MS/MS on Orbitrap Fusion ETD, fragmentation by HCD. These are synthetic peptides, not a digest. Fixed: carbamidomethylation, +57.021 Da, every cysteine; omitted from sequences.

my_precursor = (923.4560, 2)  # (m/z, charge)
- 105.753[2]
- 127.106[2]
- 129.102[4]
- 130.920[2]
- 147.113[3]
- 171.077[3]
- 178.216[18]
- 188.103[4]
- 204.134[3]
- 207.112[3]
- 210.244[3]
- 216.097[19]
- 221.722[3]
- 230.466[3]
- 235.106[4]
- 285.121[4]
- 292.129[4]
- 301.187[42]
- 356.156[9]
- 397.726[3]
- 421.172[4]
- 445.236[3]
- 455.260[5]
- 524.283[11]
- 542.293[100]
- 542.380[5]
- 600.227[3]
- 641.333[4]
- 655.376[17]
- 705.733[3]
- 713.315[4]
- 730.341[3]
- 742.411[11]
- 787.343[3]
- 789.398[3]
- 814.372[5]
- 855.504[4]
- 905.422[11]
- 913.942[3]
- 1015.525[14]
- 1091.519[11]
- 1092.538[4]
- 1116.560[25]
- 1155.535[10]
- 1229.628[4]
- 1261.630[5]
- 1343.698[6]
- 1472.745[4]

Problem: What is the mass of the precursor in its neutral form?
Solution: 1844.897 Da; that is (m/z − 1.00728) times 2.

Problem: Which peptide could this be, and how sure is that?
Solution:
1) NTSAENLTCLSLPGSPGK | 99%

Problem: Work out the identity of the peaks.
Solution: 129.102 [y(1)-H2O]; 147.113 [y(1)]; 188.103 [a(2)]; 204.134 [y(2)]; 216.097 [b(2)]; 285.121 [b(3)-H2O]; 301.187 [y(3)]; 356.156 [b(4)-H2O]; 445.236 [y(5)]; 524.283 [y(6)-H2O]; 542.293 [y(6)]; 600.227 [b(6)-NH3]; 655.376 [y(7)]; 713.315 [b(7)-NH3]; 730.341 [b(7)]; 742.411 [y(8)]; 855.504 [y(9)]; 1015.525 [y(10)]; 1116.560 [y(11)]; 1343.698 [y(13)]; 1472.745 [y(14)]

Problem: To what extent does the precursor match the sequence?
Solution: Calculated m/z 923.4542 implies an error of +2.0 ppm.

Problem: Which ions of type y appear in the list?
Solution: y1, y2, y3, y5, y6, y7, y8, y9, y10, y11, y13 and y14.

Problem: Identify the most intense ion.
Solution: Assignment for m/z 542.293: y(6), i.e. the last 6 residues (PGSPGK), charge 1+.